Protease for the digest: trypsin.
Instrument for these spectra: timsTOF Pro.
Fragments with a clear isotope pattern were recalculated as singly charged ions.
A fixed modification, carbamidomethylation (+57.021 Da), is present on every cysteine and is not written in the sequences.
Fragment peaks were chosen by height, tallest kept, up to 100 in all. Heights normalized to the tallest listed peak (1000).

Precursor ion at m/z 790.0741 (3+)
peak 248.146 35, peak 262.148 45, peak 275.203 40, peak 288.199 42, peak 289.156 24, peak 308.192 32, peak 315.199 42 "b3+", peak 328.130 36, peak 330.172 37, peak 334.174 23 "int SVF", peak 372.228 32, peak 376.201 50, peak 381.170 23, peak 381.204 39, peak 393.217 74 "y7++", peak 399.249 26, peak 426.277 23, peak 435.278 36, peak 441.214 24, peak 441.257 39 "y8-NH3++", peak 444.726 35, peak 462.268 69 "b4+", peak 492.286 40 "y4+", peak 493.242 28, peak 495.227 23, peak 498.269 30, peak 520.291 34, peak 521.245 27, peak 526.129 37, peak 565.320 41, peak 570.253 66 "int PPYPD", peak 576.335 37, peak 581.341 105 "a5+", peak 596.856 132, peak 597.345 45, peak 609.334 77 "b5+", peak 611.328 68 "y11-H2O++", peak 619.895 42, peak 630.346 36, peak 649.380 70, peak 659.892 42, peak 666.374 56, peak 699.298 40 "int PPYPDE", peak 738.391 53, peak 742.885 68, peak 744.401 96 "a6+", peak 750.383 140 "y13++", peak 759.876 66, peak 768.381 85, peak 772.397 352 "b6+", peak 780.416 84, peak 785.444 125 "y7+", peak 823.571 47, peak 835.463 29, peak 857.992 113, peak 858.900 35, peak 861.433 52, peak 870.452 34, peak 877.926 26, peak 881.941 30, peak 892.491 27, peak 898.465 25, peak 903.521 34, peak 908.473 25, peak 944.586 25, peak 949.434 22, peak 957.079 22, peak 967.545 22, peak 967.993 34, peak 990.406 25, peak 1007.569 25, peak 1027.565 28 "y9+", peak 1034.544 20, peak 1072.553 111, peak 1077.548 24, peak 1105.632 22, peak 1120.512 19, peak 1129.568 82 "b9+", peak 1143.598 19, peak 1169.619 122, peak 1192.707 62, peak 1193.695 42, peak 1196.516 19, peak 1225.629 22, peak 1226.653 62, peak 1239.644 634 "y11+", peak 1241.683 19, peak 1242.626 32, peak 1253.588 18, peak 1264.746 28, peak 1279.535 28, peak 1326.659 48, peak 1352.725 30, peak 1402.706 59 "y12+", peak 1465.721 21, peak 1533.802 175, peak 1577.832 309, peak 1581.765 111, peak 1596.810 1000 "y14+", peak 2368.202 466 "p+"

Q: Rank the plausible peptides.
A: KSVFFYPPYPDEIHGVFAVR
Estimated probability: 99%
Could also be: none close

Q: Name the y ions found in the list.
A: y4, y7, y9, y11, y12, y13 and y14.

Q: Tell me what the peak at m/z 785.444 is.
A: The identity of the m/z 785.444 peak is y7+: the last 7 residues (HGVFAVR), charge 1+.

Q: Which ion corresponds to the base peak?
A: m/z 1596.810 is y14+: the last 14 residues (PPYPDEIHGVFAVR), charge 1+.